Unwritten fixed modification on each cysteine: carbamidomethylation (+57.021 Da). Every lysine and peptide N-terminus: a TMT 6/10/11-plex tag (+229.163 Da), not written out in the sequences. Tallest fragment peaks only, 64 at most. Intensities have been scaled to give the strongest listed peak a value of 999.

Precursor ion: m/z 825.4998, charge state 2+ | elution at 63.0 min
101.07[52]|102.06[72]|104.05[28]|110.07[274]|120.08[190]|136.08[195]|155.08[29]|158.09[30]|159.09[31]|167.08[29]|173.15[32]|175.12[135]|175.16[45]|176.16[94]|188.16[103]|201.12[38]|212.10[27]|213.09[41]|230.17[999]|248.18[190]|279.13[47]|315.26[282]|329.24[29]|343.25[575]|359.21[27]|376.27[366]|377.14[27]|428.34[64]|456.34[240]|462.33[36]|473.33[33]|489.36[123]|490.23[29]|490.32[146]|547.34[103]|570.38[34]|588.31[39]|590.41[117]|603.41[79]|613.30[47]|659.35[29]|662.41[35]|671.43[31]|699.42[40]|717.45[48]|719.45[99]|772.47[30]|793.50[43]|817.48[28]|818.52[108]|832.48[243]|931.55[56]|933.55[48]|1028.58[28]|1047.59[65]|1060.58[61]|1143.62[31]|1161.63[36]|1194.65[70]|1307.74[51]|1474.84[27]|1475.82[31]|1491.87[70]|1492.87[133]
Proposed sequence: LLFNDVQ(deam)TLK
Certainty: 99%
Mods: deamidation on Q7; Elemental formula: C71[13C]8H130N14[15N]2O21; Calculated mass: 1648.9806 Da; Explained intensity: 61%; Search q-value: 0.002; Protein's organism: Homo sapiens; Measured neutral mass: 1648.985 Da
Annotated peaks: 230.17 whole tag; 343.25 b_1; 376.27 y_1; 315.26 a_1; 832.48 b_5; 456.34 b_2; 120.08 imm. F; 489.36 y_2; 590.41 y_3; 818.52 y_5; 719.45 y_4; 603.41 b_3; 1194.65 y_8; 1047.59 y_7; 428.34 a_2; 1060.58 b_7; 931.55 b_6; 1307.74 y_9; 933.55 y_6; 717.45 b_4; 1161.63 b_8; 1143.62 b_8-H2O; 490.23 int(LFND); 377.14 int(FND)

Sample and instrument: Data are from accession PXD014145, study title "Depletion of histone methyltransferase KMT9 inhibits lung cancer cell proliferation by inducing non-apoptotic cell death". Organism of origin: Homo sapiens. Conditions of this sample: strain: A549; material: cells; time: 3 days after transfection; medium: DMEM with 10% fetal calf serum; mixed conditions: siControl and siKMT9alpha knock-down, 4 replicates each. Protease for the digest: trypsin. Fragment spectra were generated by HCD and measured on Q Exactive.